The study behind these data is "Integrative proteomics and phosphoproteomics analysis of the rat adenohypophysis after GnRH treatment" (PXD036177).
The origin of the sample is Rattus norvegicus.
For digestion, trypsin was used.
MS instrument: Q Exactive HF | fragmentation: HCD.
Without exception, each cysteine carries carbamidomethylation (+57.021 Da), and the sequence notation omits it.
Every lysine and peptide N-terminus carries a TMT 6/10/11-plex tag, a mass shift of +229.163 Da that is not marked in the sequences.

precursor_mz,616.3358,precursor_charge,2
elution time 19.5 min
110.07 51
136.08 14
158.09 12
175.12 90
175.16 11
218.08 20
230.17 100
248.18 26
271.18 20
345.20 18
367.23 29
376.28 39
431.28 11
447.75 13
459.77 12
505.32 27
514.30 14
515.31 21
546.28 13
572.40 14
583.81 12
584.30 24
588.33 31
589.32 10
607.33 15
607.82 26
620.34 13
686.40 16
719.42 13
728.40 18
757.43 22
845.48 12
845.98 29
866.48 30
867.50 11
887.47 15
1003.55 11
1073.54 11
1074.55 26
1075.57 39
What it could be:
  DIVEAHYR	very strong
Elemental formula: C52[13C]4H87N14[15N]O16; Share of listed intensity explained: 43%; Bond coverage: 5 of 7; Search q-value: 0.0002; Residues whose order the peaks leave open: I2-E4
Peak assignments: 175.12 (y1 +R), 546.28 (y4 +AHY), 887.47 (y7 +IVE), 345.20 (b1 +D), 686.40 (b4 +IVE), 757.43 (b5 +A), 447.75 (b6 2+ +H), 158.09 (y1-NH3), 607.33 (precursor-H2O 2+), 607.82 (precursor-NH3 2+), 110.07 (imm(H)), 136.08 (imm(Y)), 230.17 (cleaved tag)